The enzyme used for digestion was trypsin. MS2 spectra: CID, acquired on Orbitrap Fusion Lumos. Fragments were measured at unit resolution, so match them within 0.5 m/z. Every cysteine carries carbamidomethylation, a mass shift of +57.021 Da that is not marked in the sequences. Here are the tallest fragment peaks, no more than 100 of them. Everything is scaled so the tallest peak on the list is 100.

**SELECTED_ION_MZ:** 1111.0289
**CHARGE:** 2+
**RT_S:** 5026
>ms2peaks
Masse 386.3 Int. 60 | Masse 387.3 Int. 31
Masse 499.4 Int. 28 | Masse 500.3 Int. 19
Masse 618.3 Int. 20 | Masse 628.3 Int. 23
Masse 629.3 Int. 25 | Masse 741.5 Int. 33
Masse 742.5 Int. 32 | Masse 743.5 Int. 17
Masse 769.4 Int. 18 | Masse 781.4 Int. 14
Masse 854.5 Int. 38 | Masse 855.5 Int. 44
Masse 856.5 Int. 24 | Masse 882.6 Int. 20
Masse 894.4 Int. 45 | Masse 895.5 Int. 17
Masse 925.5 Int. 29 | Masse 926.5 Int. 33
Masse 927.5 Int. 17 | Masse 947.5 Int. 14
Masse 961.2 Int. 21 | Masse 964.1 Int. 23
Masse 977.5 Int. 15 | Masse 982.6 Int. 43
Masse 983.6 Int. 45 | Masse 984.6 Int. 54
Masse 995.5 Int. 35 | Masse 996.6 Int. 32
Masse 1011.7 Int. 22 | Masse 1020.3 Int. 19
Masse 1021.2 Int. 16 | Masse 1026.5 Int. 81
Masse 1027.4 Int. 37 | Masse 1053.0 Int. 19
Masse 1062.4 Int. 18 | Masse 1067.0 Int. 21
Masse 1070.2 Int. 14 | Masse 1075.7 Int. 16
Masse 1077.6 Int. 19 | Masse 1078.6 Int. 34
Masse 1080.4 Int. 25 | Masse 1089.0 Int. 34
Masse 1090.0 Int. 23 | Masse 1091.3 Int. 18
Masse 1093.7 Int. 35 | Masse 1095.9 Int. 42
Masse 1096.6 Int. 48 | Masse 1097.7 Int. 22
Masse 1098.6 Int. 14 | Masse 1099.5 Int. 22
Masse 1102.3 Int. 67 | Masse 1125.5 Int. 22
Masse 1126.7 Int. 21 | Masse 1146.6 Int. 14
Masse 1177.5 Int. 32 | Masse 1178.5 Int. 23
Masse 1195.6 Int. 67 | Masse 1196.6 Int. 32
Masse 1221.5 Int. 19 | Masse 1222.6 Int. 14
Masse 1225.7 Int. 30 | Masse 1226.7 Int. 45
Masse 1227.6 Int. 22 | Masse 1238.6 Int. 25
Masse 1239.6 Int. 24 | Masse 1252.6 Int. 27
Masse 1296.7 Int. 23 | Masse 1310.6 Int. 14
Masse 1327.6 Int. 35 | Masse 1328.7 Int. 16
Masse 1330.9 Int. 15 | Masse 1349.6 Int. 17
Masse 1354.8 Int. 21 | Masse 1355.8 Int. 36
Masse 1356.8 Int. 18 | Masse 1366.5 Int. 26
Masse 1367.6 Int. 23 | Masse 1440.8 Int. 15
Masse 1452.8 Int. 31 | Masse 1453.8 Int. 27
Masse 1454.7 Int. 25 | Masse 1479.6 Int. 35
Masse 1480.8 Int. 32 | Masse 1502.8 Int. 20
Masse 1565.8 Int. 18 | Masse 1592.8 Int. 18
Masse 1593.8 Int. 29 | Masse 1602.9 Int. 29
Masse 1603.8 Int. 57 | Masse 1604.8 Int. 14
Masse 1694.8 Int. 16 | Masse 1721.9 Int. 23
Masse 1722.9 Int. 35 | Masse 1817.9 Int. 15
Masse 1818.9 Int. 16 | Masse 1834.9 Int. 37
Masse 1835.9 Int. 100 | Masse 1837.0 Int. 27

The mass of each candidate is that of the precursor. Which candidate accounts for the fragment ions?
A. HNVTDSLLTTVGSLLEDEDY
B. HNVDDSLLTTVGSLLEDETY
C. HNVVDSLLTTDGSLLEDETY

Answer B: HNVDDSLLTTVGSLLEDETY.

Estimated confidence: 0.99
Marked peaks: 769.4 y6 | 781.4 b7 | 882.6 y7 | 894.4 b8 | 895.5 b8 M+1 | 977.5 b9-H2O | 995.5 b9 | 1026.5 y9 | 1027.4 y9 M+1 | 1078.6 b10-H2O | 1096.6 b10 | 1097.7 b10 M+1 | 1102.3 p-H2O²⁺ | 1125.5 y10 | 1195.6 b11 | 1196.6 b11 M+1 | 1226.7 y11 | 1227.6 y11 M+1 | 1252.6 b12 | 1327.6 y12 | 1328.7 y12 M+1 | 1440.8 y13 | 1452.8 b14 | 1453.8 b14 M+1 | 1565.8 b15 | 1694.8 b16